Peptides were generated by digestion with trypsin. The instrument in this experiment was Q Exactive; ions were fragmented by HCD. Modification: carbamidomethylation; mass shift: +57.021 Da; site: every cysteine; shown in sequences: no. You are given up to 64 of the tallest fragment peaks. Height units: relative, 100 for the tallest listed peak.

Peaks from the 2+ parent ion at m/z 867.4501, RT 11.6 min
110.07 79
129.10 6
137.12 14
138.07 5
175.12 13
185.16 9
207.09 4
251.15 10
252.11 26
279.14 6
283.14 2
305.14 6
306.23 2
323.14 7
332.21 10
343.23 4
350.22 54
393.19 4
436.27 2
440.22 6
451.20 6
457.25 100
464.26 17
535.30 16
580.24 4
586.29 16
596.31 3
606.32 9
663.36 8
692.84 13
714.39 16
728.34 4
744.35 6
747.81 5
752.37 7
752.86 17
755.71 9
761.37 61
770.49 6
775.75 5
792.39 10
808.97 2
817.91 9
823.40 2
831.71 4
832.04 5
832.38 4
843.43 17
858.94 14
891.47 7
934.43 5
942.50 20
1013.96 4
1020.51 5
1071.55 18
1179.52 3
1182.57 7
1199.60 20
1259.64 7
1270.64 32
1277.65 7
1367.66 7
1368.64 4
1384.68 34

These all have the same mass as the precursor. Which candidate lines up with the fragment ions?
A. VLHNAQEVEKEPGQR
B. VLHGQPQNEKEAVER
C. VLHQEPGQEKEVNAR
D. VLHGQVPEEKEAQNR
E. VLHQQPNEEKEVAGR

A. Matches among the b and y ions: 20 for A, 8 for B, 6 for C, 8 for D and 6 for E.

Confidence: confident
Identified fragments: [(175.12, "y1 +R"), (457.25, "y4 +PGQ"), (586.29, "y5 +E"), (714.39, "y6 +K"), (843.43, "y7 +E"), (942.50, "y8 +V"), (1071.55, "y9 +E"), (1199.60, "y10 +Q"), (1270.64, "y11 +A"), (1384.68, "y12 +N"), (692.84, "y12^2"), (761.37, "y13^2 +H"), (350.22, "b3 +VLH"), (464.26, "b4 +N"), (535.30, "b5 +A"), (663.36, "b6 +Q"), (792.39, "b7 +E"), (891.47, "b8 +V"), (1020.51, "b9 +E"), (1277.65, "b11 +KE"), (440.22, "y4-17"), (1182.57, "y10-17"), (1367.66, "y12-17"), (752.37, "y13-18^2"), (752.86, "y13-17^2"), (332.21, "b3-18"), (1259.64, "b11-18"), (185.16, "a2"), (436.27, "a4"), (858.94, "prec-17^2"), (251.15, "internal LH"), (252.11, "internal HN"), (283.14, "internal PGQ"), (323.14, "internal HNA"), (451.20, "internal HNAQ"), (110.07, "Imm-H")]